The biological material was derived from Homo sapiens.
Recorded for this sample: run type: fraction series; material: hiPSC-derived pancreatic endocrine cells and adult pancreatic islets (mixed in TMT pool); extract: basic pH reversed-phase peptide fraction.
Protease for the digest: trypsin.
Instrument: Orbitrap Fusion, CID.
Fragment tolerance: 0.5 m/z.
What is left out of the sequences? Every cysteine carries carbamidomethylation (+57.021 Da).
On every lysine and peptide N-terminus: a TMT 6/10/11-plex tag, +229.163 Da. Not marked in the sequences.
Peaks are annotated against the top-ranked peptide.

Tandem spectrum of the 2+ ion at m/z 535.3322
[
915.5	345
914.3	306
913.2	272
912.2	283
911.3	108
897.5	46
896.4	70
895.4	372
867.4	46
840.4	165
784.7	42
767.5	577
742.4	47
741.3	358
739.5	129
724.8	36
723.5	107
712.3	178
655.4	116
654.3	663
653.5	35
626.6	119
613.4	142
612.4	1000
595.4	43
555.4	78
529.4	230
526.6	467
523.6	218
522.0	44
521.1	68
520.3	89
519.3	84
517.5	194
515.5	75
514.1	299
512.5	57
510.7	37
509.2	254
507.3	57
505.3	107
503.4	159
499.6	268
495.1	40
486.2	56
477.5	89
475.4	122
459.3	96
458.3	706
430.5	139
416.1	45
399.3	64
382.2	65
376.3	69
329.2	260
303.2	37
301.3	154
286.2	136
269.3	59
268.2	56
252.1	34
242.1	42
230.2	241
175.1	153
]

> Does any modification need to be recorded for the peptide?
No, nothing to report.

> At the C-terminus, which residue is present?
R, that is, arginine.

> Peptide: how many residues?
7 residues long.

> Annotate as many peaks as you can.
y1 (175.1) | y2 (303.2) | y3 (416.1) | y5 (612.4) | y6 (741.3) | b1 (329.2) | b2 (458.3) | b3 (555.4) | b4 (654.3) | b5 (767.5) | y2-NH3 (286.2) | y3-NH3 (399.3) | y5-NH3 (595.4) | a1 (301.3) | a5 (739.5) | parent-H2O²⁺ (526.6) | b2 isotope (459.3) | y5 isotope (613.4) | b4 isotope (655.4) | y6 isotope (742.4)

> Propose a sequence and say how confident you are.
VEPVIQR [0.99]

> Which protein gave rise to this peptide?
DBH-like monooxygenase protein 1 (MOXD1, Q6UVY6), residues 222 to 228.

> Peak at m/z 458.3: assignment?
m/z 458.3: b2, the first 2 residues (VE), charge 1+.

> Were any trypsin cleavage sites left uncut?
Zero missed sites.

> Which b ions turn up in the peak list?
b1, b2, b3, b4 and b5.